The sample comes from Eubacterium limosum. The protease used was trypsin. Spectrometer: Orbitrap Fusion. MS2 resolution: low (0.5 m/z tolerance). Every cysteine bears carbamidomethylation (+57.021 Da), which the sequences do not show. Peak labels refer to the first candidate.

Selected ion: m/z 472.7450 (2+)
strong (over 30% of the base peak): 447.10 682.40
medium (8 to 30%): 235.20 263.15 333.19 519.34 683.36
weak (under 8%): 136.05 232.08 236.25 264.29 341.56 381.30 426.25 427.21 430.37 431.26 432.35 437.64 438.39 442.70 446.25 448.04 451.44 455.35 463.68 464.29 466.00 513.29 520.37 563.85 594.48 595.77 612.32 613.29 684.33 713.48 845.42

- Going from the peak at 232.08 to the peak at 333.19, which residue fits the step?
  Taking the difference yields 101.11, in agreement with threonine (T), residue mass 101.05.

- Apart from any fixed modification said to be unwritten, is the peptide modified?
  Negative.

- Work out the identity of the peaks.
  232.08 y2 | 333.19 y3 | 432.35 y4 | 519.34 y5 | 682.40 y6 | 263.15 b2 | 426.25 b3 | 513.29 b4 | 612.32 b5 | 713.48 b6 | 594.48 b5-H2O | 235.20 a2 | 463.68 precursor-H2O(2+) | 136.05 imm. Y | 427.21 b3 isotope | 520.37 y5 isotope | 613.29 b5 isotope | 683.36 y6 isotope

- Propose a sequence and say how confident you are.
    VYYSVTGR (prob. 0.99)

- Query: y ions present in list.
  y2, y3, y4, y5 and y6.

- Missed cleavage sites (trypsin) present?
  No missed cleavages.

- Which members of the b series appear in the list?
  b2, b3, b4, b5 and b6.